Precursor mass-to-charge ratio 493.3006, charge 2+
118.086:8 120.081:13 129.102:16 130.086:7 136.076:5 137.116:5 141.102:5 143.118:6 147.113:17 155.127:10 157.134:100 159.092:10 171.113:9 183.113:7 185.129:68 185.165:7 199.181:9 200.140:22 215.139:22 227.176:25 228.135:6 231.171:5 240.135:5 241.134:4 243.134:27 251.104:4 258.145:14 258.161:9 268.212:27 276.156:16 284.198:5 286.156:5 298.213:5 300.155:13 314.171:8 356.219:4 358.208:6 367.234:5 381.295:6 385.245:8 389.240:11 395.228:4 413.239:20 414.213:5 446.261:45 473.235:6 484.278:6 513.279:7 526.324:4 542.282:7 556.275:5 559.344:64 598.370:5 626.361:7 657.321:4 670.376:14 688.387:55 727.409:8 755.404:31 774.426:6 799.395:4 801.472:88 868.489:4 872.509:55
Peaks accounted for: y1-H2O at 129.102; y1-NH3 at 130.086; internal LG-CO at 143.118; y1 at 147.113; a2 at 157.134; internal LG at 171.113; b2 at 185.129; internal LE-CO at 215.139; internal LE at 243.134; y2-H2O at 258.145; y2 at 276.156; internal LGL at 284.198; b3 at 298.213; internal ELG at 300.155; internal ALE at 314.171; internal LEL at 356.219; y3 at 389.240; internal LELG at 413.239; y4 at 446.261; y5 at 559.344; y6-H2O at 670.376; y6 at 688.387; y7 at 801.472; y8 at 872.509
Possible peptides:
  LALELGLEK (99%)
Modifications: none; Molecular formula: C45H80N10O14; Calculated monoisotopic mass: 984.5855 Da; Precursor mass error: +1.1 ppm; Matched intensity: 68%; Bond coverage: 8 of 8; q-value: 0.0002; From protein: DUF2520 domain-containing protein (GQ588_01260, A0A857DEV6); Species: Dehalobacter restrictus; Measured neutral mass: 984.587 Da; Stretches of unproven order: none

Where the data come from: The sample derives from Dehalobacter restrictus. Peptides were generated by digestion with trypsin. Fragmentation was carried out by HCD, with Orbitrap Exploris 480 as the instrument.